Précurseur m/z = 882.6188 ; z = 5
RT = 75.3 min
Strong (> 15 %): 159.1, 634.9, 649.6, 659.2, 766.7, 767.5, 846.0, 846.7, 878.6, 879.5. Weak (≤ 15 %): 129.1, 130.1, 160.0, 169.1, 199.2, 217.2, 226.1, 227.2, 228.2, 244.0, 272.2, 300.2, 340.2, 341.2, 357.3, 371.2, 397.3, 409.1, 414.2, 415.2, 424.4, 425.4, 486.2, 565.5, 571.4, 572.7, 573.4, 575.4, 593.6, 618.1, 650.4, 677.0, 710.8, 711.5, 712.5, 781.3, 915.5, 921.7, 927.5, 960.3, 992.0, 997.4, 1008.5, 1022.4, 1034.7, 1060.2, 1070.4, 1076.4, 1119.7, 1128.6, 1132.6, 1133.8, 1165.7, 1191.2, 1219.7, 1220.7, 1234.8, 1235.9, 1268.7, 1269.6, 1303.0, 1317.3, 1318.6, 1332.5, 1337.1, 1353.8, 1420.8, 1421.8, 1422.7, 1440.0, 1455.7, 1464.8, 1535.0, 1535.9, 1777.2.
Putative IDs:
* KVPVPEGLDLDAWINEPPSDSES[Phospho]EDEKPKAIFHEEEPR [35%]
* KVPVPEGLDLDAWINEPPSDS[Phospho]ESEDEKPKAIFHEEEPR [30%]
* KVPVPEGLDLDAWINEPPS[Phospho]DSESEDEKPKAIFHEEEPR [15%]
* something unlisted [20%]
Same sequence; the site is what is uncertain.
Identified fragments, taking the likeliest candidate: immonium W = 159.1, b2 = 228.2, y2 = 272.2, b4 = 424.4, b4 iso1 = 425.4, y5 = 659.2, y11++ = 677.0, y21+++ or y22-H3PO4+++ = 846.0, y22+++ = 878.6, y23-H2O+++ = 915.5, y23+++ = 921.7, y15++ = 927.5, y21-H3PO4++ = 1219.7, b12 = 1234.8, y21++ = 1268.7, y22++ = 1317.3, b13 = 1420.8, b13 iso1 = 1421.8

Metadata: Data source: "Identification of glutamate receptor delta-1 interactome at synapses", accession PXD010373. The sample was prepared from Mus musculus. The sample: strain: Swiss; material: brain synaptic membrane fraction; time: postnatal day 15; extract: immunoprecipitation, on-bead tryptic digest. Proteolytic enzyme: trypsin. Fragmentation: HCD; instrument: Orbitrap Fusion Lumos. MS2 resolution: low (0.5 m/z tolerance).